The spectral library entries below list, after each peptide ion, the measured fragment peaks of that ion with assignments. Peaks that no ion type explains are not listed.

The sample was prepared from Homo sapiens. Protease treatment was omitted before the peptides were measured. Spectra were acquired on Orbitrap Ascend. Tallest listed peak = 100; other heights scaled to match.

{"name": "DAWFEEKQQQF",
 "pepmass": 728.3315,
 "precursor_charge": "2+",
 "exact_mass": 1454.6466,
 "x": [120.081, 159.077, 159.092, 166.087, 187.071, 276.135, 277.118, 294.145, 373.150, 532.248, 533.237, 645.788, 649.262, 678.358, 790.377, 807.400, 918.434, 936.442, 1016.443, 1034.461, 1066.481, 1083.510, 1162.521],
 "height": [22, 10, 100, 10, 4, 19, 19, 7, 29, 4, 6, 5, 4, 12, 15, 13, 15, 24, 8, 16, 9, 34, 13],
 "ion": ["F immonium", "a2", "W immonium", "y1", "b2", "y2-H2O", "y2-NH3", "y2", "b3", "y4-H2O", "y4-NH3", "b10++", "b5", "y5", "y6-NH3", "y6", "y7-H2O", "y7", "b8-H2O", "b8", "y8-NH3", "y8", "b9"]}
Estimated confidence: 99%

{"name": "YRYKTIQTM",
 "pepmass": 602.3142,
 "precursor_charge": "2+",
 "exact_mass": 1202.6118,
 "x": [136.076, 150.058, 251.106, 303.146, 320.172, 361.155, 468.754, 477.264, 611.331, 694.367, 712.381, 797.467, 825.463, 953.523, 1036.558, 1054.573, 1203.614],
 "height": [6, 3, 6, 2, 2, 3, 3, 3, 4, 2, 3, 4, 10, 13, 9, 11, 100],
 "ion": ["Y immonium", "y1", "y2", "b2-NH3", "b2", "y3-H2O", "b7-NH3++", "b7++", "b4", "b5-H2O", "b5", "a6", "b6", "b7", "b8-H2O", "b8", "p"]}
Estimated confidence: 99%